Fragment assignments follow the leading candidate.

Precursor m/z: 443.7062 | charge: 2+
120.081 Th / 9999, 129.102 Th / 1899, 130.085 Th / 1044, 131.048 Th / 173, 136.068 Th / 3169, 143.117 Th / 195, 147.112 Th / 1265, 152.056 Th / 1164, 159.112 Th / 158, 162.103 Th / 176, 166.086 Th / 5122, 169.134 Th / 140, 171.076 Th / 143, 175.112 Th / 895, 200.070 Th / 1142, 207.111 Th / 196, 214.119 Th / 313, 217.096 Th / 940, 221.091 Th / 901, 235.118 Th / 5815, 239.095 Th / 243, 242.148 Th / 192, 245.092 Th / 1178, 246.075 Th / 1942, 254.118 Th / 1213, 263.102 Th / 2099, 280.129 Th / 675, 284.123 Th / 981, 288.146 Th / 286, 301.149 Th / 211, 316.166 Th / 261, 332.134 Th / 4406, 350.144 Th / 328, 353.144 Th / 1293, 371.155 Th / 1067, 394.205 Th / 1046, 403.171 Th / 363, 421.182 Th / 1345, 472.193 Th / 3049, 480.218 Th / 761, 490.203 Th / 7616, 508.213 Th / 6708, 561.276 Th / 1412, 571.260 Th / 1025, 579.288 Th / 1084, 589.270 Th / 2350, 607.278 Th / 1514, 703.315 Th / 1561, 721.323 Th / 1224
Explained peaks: 166.086 [y1+], 280.129 [y2+], 235.118 [b2+], 350.144 [b3+], 421.182 [b4+], 508.213 [b5+], 607.278 [b6+], 721.323 [b7+], 263.102 [y2-NH3+], 332.134 [b3-H2O+], 403.171 [b4-H2O+], 490.203 [b5-H2O+], 589.270 [b6-H2O+], 703.315 [b7-H2O+], 480.218 [a5+], 579.288 [a6+], 214.119 [internal VN], 284.123 [internal PDA], 301.149 [internal SVN], 371.155 [internal PDAS], 120.081 [imm F]
Matches: {"HPDASVNF": "almost certain"}
Formula: C39H55N11O13
Theoretical neutral mass: 885.3981 Da
Error: -0.3 ppm
Backbone bonds with an ion: 6 of 7
Protein: High mobility group protein B1 (HMGB1, P09429)
Specificity: one end was not made by the enzyme

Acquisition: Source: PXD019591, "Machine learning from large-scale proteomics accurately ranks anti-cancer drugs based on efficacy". In terms of species, the sample is from Homo sapiens. Conditions of this sample: material: cancer cell line. The protease here was trypsin. The experiment used Q Exactive Plus as its mass spectrometer.